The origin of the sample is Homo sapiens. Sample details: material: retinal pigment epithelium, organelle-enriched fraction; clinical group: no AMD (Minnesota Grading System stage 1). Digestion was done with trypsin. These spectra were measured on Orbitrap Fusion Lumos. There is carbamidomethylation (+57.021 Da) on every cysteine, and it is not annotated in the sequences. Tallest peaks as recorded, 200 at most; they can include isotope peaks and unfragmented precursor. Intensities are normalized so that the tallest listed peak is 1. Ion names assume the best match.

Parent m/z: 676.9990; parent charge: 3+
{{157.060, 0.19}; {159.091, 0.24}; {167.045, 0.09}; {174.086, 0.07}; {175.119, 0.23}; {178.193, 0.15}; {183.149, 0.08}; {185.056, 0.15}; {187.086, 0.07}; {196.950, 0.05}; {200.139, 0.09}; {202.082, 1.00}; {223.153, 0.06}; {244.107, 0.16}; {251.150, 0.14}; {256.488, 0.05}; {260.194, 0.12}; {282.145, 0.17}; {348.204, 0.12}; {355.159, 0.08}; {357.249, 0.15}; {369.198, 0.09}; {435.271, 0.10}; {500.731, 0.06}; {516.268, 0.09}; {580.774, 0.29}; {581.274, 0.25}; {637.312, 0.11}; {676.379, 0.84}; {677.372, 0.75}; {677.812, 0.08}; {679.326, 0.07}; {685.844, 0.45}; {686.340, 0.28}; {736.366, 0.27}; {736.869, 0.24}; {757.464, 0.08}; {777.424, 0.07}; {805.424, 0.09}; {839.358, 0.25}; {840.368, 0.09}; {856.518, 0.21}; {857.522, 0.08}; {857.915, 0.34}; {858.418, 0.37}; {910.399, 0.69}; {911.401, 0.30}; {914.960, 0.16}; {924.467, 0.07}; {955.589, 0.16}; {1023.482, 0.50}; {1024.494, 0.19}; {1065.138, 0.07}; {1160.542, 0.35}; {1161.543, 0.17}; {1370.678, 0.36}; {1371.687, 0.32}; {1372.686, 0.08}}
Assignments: 202.082 [b2] | 910.399 [y7] | 1023.482 [y8] | 685.844 [y11 2+] | 858.418 [y14 2+ iso1] | 1370.678 [y11] | 1160.542 [y9] | 857.915 [y14 2+] | 1371.687 [y11 iso1] | 911.401 [y7 iso1] | 580.774 [y9 2+] | 686.340 [y11 2+ iso1] | 736.366 [y12 2+] | 581.274 [y9 2+ iso1] | 839.358 [y6] | 159.091 [W immonium] | 736.869 [y12 2+ iso1] | 175.119 [y1] | 1024.494 [y8 iso1] | 1161.543 [y9 iso1] | 244.107 [int GW] | 185.056 [b2-NH3] | 251.150 [int LH] | 348.204 [int PLH] | 637.312 [y10 2+] | 435.271 [int LHLA] | 840.368 [y6 iso1] | 369.198 [y3] | 516.268 [y4] | 1372.686 [y11 iso2] | 355.159 [b4-NH3] | 679.326 [y5] | 174.086 [a2] | 223.153 [int LH-CO]
Sequence: SNLGWTPLHLACYFGHR (0.99)
Molecular formula: C93H133N27O23S
Share of listed intensity explained: 68%
Bonds covered: 13 of 16
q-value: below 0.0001
Source protein: Oxysterol-binding protein-related protein 1 (OSBPL1A, Q9BXW6)
Protein's organism: Homo sapiens
Measured neutral mass: 2027.975 Da